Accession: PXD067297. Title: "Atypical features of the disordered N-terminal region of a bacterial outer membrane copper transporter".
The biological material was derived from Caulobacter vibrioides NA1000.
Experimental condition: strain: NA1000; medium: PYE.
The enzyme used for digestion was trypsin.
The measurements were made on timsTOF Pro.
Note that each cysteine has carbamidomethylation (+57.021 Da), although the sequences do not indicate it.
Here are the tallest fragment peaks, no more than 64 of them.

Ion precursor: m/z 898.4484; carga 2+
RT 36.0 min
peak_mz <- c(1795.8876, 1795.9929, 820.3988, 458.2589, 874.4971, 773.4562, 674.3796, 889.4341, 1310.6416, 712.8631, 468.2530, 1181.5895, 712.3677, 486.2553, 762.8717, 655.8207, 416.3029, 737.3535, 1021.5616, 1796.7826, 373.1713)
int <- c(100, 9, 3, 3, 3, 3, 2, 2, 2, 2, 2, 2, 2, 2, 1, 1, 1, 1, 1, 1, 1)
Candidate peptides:
1. VGDTIECFTVEEIKR (confidence 99%)
Molecular formula: C77H126N20O27S
Bonds covered: 9 of 14
Source protein: Translation initiation factor IF-2 (infB, Q9AC25)
Protein's organism: Caulobacter vibrioides
Measured neutral mass: 1794.882 Da
Order not fixed by the main ion series: V1-G2, D3-T4, I13-R15
Matched peaks: b4+ at 373.1713, y3+ at 416.3029, a5+ at 458.2589, b5-H2O+ at 468.2530, b5+ at 486.2553, y10++ at 655.8207, y5+ at 674.3796, y11++ at 712.3677, y11++ 13C at 712.8631, y6+ at 773.4562, y13++ at 820.3988, y7+ at 874.4971, prec-H2O++ at 889.4341, y8+ at 1021.5616, y9+ at 1181.5895, y10+ at 1310.6416, prec+ at 1795.8876